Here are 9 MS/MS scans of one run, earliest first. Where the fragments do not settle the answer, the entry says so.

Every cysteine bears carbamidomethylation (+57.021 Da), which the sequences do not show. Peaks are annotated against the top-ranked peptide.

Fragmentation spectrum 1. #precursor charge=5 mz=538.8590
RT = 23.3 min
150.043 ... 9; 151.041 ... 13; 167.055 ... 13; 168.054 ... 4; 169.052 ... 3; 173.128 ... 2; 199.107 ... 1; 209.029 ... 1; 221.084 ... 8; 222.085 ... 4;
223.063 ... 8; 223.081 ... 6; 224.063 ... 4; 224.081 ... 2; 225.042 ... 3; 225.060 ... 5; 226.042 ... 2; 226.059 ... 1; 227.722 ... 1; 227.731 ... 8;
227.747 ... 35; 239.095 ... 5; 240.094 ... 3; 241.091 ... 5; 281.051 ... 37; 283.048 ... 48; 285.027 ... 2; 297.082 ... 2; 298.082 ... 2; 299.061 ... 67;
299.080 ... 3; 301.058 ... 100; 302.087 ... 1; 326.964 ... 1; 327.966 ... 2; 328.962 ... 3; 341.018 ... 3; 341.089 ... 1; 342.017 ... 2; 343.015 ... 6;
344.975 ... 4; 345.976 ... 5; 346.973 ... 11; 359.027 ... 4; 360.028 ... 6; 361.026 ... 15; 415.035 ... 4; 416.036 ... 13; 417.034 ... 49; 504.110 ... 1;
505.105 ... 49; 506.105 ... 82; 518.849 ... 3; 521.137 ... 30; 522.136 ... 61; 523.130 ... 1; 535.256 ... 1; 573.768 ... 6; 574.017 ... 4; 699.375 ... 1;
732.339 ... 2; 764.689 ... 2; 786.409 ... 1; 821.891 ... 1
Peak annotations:
  699.375 y6
  786.409 y7
  821.891 y16^2
  732.339 y22^3
  764.689 y23^3
  199.107 b2
  535.256 p-18^5
Suggested sequence: TPSLPN(+0.98)GTAAHGGPEQHGGHSGPELQR [low, 50%]; or something else [low, 50%]

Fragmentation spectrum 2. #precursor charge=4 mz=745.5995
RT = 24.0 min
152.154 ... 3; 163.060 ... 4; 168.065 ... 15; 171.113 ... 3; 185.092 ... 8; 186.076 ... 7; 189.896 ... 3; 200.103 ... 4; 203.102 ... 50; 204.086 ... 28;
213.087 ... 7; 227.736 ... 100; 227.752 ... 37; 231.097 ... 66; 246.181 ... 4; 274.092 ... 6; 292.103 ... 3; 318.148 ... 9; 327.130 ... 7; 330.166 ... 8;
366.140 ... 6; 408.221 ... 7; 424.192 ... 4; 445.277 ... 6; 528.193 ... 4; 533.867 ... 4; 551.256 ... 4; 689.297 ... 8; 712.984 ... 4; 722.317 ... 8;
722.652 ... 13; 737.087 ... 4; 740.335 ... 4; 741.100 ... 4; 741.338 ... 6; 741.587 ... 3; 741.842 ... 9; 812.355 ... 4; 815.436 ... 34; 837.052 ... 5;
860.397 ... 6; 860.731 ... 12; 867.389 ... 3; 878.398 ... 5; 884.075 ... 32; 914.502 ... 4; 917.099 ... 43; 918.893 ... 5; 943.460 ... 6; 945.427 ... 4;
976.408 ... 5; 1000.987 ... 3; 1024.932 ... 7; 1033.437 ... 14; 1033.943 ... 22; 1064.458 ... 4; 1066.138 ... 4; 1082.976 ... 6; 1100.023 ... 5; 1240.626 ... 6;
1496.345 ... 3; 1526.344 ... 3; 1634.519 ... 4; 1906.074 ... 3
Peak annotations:
  246.181 y2
  445.277 y4
  815.436 y8
  408.221 y8^2
  914.502 y9
  1240.626 y12
  943.460 y18^2
  1100.023 y21^2
  860.397 y25^3
  884.075 y26^3
  917.099 y27^3
  231.097 b2
  330.166 b3
  878.398 b9
  1033.437 b20^2
  689.297 b20^3
  1082.976 b21^2
  722.317 b21^3
  213.087 b2-18
  1024.932 b20-17^2
  203.102 a2
  741.100 p-18^4
  741.338 p-17^4
  171.113 internal-VA
  200.103 internal-QA
  327.130 internal-PN(+0.98)N
  722.652 b21^3+i
  741.587 p-17^4+i
  741.842 p-17^4+2i
  860.731 y25^3+i
  1033.943 b20^2+i
Suggested sequence: TEVAAGDHPTDAEMKGEPN(+0.98)NVAGNQAQVK [low, 60%]; or TEVAAGDHPTDAEMKGEPNN(+0.98)VAGNQAQVK [very low, 35%]

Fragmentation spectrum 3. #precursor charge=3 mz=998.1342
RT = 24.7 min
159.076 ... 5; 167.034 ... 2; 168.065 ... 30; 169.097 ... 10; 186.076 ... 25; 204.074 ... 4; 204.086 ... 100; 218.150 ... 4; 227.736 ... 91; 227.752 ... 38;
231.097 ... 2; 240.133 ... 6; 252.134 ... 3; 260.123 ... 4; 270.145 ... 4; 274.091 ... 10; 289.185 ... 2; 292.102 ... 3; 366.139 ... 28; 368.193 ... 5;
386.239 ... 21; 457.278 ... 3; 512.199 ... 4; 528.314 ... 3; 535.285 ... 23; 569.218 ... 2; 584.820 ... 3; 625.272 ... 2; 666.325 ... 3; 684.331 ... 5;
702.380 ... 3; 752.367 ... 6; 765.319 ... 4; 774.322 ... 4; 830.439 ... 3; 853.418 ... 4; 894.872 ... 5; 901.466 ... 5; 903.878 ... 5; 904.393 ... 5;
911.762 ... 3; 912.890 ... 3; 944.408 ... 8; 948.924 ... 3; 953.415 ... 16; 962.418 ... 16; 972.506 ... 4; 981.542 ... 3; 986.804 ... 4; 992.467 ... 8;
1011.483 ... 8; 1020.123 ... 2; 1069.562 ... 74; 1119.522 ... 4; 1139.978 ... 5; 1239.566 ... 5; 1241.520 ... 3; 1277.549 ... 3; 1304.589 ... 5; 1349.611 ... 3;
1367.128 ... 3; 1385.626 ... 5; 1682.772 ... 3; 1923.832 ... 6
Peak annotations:
  218.150 y2
  289.185 y3
  386.239 y4
  457.278 y5
  528.314 y6
  702.380 y8
  830.439 y9
  901.466 y10
  972.506 y11
  1069.562 y12
  535.285 y12^2
  584.820 y13^2
  1367.128 y28^2
  911.762 y28^3
  159.076 b2
  260.123 b3
  1277.549 b13
  912.890 b18^2
  1923.832 b19
  962.418 b19^2
  1011.483 b11-98
  903.878 b18-18^2
  953.415 b19-18^2
  992.467 p-17^3
  240.133 internal-PAA
  252.134 internal-ATP-18
  270.145 internal-ATP
  368.193 internal-PAAQ
Suggested sequence: SATPATDGRAT(+79.97)PATEESTVPAAQSSAAPAAK [moderate, 75%]; or SATPAT(+79.97)DGRATPATEESTVPAAQSSAAPAAK [very low, 15%]

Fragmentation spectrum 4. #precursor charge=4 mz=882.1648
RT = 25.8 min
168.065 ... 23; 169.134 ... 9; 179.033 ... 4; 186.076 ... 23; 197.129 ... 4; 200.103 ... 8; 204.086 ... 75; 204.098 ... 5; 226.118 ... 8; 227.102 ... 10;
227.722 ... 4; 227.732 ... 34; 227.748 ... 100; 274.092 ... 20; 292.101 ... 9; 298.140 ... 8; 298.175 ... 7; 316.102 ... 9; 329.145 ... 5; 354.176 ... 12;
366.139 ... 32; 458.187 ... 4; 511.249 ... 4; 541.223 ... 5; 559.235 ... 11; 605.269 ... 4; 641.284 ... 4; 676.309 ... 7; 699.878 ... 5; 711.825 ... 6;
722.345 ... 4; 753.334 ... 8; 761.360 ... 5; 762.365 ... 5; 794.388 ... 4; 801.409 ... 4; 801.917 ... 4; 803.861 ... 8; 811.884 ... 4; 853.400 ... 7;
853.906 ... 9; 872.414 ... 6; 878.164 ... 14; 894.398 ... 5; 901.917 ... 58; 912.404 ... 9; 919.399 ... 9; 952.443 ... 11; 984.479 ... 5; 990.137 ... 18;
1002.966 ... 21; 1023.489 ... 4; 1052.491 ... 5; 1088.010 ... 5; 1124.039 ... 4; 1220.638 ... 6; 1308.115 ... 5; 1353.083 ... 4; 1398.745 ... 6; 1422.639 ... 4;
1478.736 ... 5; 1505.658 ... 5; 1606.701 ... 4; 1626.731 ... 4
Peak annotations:
  919.399 y8
  1505.658 y14
  753.334 y14^2
  1606.701 y15
  803.861 y15^2
  901.917 y17^2
  952.443 y18^2
  1002.966 y19^2
  1052.491 y20^2
  1088.010 y21^2
  1023.489 y30^3
  200.103 b2
  329.145 b3
  458.187 b4
  559.235 b5
  912.404 b8
  1422.639 b14
  541.223 b5-18
  894.398 b8-18
  226.118 internal-PAG
  298.140 internal-PEA
  298.175 internal-TPV
  354.176 internal-PQQ
  511.249 internal-PEAAAA
Suggested sequence: AQEETPQQPEAAAAVTTPVTPAGHSHPETN(+0.98)SNEK [low, 55%]; or AQEETPQQPEAAAAVTTPVTPAGHSHPETNSN(+0.98)EK [very low, 25%]; or something else [very low, 20%]

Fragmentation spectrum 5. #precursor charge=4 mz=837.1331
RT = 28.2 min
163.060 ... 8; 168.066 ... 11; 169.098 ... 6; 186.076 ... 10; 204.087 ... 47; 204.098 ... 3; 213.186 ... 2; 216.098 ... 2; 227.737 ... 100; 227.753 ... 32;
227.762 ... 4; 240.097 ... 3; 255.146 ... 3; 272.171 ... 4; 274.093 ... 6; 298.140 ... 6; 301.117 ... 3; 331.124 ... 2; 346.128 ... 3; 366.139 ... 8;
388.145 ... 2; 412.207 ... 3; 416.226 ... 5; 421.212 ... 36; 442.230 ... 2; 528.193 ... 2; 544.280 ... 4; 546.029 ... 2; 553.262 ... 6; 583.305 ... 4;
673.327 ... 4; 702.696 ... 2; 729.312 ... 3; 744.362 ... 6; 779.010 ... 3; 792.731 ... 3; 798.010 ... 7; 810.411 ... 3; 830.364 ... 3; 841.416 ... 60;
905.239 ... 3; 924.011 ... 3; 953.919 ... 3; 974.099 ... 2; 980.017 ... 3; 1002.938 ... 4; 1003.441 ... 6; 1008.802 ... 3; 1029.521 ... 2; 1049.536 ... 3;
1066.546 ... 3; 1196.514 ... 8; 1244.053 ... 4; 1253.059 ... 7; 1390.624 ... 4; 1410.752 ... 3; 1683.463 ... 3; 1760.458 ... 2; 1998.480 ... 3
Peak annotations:
  272.171 y2
  416.226 y4
  544.280 y5
  673.327 y6
  744.362 y7
  841.416 y8
  421.212 y8^2
  1002.938 b18^2
  1196.514 b22^2
  1253.059 b23^2
  255.146 y2-17
  412.207 y8-18^2
  169.098 b2-18
  298.140 b3-18
  1244.053 b23-18^2
  301.117 internal-GDQ
  331.124 internal-SQN(+0.98)
  388.145 internal-SQN(+0.98)G
  1003.441 b18^2+i
Suggested sequence: VSEEAESQQWDTSKGDQVSQN(+0.98)GLPAEQGSPR [moderate, 75%]; or something else [very low, 25%]

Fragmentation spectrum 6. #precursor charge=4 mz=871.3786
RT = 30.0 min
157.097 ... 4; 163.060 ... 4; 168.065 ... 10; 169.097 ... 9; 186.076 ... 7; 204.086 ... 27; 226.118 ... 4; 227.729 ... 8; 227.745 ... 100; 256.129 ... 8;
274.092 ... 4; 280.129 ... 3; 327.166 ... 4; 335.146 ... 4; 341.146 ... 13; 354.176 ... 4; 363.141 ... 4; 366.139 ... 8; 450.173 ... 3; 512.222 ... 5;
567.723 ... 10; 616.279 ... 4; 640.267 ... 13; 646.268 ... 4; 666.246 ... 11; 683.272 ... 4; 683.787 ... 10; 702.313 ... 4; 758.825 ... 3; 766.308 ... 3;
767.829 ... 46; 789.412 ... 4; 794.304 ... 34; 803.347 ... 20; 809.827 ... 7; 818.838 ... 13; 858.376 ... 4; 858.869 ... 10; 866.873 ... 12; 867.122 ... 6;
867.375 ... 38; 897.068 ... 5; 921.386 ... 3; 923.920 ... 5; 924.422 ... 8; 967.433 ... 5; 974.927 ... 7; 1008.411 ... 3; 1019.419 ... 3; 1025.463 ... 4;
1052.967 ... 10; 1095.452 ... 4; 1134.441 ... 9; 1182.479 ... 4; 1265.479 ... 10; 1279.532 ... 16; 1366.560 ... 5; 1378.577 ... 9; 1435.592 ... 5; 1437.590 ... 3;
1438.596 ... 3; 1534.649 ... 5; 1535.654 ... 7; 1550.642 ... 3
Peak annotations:
  646.268 y5
  921.386 y8
  1008.411 y9
  1095.452 y10
  1182.479 y11
  1279.532 y12
  640.267 y12^2
  1366.560 y13
  683.787 y13^2
  1437.590 y14
  1534.649 y15
  767.829 y15^2
  512.222 y15^3
  803.347 y16^2
  867.375 y17^2
  923.920 y18^2
  616.279 y18^3
  967.433 y19^2
  1052.967 y21^2
  702.313 y21^3
  897.068 y26^3
  363.141 b4
  450.173 b5
  666.246 b7
  794.304 b8
  1019.419 b10
  1134.441 b11
  567.723 b11^2
  1265.479 b12
  1378.577 b13
  1435.592 b14
  818.838 b16^2
  974.927 b19^2
  758.825 y15-18^2
  858.376 y17-18^2
  858.869 y17-17^2
  766.308 b15-18^2
  809.827 b16-18^2
  335.146 a4
  866.873 p-18^4
  867.122 p-17^4
  169.097 internal-AP
  226.118 internal-QP
  256.129 internal-PAS
  327.166 internal-APAS
  341.146 internal-DQP
  354.176 internal-QPQ
  924.422 y18^2+i
  1438.596 y14+i
  1535.654 y15+i
Suggested sequence: AN(-17.03)GHSTDQPQDMLGNSLQAPASPSSSTSSHCSSR [moderate, 65%]; or something else [very low, 35%]

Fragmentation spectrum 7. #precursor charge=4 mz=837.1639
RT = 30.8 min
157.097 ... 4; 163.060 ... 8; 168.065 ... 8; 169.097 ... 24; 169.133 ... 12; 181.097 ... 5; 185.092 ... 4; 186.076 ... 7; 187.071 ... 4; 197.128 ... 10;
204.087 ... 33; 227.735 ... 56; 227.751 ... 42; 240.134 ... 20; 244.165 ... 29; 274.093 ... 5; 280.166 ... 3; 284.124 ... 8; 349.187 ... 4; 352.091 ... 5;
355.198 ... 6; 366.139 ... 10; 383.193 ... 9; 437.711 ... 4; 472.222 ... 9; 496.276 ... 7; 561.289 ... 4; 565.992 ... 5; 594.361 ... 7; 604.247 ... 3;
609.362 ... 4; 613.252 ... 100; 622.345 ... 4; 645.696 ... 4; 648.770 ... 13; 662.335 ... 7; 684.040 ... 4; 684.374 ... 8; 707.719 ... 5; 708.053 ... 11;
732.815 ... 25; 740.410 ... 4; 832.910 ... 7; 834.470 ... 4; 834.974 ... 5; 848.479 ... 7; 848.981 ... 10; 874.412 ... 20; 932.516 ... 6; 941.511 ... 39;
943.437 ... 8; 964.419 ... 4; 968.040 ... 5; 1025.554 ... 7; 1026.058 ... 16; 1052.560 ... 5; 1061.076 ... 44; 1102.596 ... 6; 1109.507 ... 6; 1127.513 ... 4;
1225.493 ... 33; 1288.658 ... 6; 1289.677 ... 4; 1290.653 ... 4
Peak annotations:
  244.165 y2
  561.289 y5
  662.335 y6
  874.412 y8
  437.711 y8^2
  1225.493 y11
  613.252 y11^2
  648.770 y12^2
  732.815 y14^2
  187.071 b2
  284.124 b3
  383.193 b4
  496.276 b5
  609.362 b6
  1288.658 b12
  941.511 b18^2
  1025.554 b20^2
  684.040 b20^3
  1061.076 b21^2
  707.719 b21^3
  355.198 y3-18
  943.437 y9-98
  472.222 y9-98^2
  1127.513 y11-98
  604.247 y11-18^2
  1052.560 b21-17^2
  832.910 p-17^4
  157.097 internal-PS-28
  169.097 internal-PA
  169.133 internal-PV-28
  185.092 internal-PS
  197.128 internal-PV
  240.134 internal-PAA
  352.091 internal-PSS(+79.97)
  684.374 b20^3+i
  708.053 b21^3+i
  1026.058 b20^2+i
Suggested sequence: ADPVLLNNHSNLKPAPTVPAAPSS(+79.97)PDTTSEPK [high, 90%]
Precursor mass error: -0.7 ppm

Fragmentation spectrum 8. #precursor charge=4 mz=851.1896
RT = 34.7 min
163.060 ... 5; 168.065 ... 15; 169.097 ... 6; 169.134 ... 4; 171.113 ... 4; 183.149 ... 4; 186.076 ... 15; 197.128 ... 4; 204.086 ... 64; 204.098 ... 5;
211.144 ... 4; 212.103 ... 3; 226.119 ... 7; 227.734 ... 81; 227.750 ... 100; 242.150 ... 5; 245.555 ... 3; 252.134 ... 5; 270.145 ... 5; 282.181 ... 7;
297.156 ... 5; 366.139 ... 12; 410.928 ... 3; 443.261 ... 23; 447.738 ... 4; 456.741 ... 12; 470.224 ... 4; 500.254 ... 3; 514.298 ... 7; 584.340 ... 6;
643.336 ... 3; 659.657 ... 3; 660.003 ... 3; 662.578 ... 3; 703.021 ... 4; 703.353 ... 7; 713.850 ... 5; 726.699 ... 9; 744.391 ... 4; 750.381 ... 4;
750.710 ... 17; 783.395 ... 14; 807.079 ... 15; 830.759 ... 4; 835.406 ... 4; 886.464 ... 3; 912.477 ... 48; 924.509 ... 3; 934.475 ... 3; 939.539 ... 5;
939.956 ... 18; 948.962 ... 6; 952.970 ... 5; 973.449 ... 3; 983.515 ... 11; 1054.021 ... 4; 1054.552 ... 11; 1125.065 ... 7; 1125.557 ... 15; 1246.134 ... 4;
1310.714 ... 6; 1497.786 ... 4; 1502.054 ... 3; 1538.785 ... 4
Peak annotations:
  443.261 y4
  514.298 y5
  643.336 y6
  744.391 y7
  912.477 y9
  456.741 y9^2
  983.515 y10
  1054.552 y11
  197.128 b2
  584.340 b6
  948.962 b20^2
  1054.021 b22^2
  1125.065 b24^2
  447.738 y9-18^2
  939.956 b20-18^2
  169.134 a2
  226.119 internal-PAG
  242.150 internal-AAV
  252.134 internal-PAT-18
  270.145 internal-PAT
  282.181 internal-PLA
  297.156 internal-APQ
  470.224 internal-PATEA
  1125.557 b24^2+i
Suggested sequence: VPATSKPS(+79.97)PTPTPTPAGAASPLAAVAAPATEAPQAK [very low, 30%]; or VPATSKPSPTPTPTPAGAAS(+79.97)PLAAVAAPATEAPQAK [very low, 20%]; or VPATSKPSPT(+79.97)PTPTPAGAASPLAAVAAPATEAPQAK [very low, 10%]; or VPATSKPSPTPT(+79.97)PTPAGAASPLAAVAAPATEAPQAK [very low, 10%]; or something else [very low, 30%]

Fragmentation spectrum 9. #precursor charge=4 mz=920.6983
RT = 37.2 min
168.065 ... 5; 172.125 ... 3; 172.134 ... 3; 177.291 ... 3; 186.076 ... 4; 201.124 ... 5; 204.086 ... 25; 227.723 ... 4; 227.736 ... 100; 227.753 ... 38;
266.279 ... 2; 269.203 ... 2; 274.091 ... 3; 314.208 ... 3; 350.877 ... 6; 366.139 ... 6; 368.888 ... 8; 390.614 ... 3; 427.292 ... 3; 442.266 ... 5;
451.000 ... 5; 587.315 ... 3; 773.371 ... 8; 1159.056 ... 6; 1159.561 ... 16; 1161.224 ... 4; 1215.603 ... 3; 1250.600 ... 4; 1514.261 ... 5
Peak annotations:
  442.266 y4
  1159.056 y22^2
  1215.603 y23^2
  201.124 b2
  314.208 b3
  427.292 b4
  1250.600 b12
  1159.561 y22^2+i
Suggested sequence: SLLLADSN(+0.98)GYTNLPDVVQPSHSPTENSQGQSPPTK [low, 50%]; or SLLLADSNGYTN(+0.98)LPDVVQPSHSPTENSQGQSPPTK [very low, 10%]; or something else [low, 40%]

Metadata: Digested with trypsin. MS/MS fragmentation: HCD.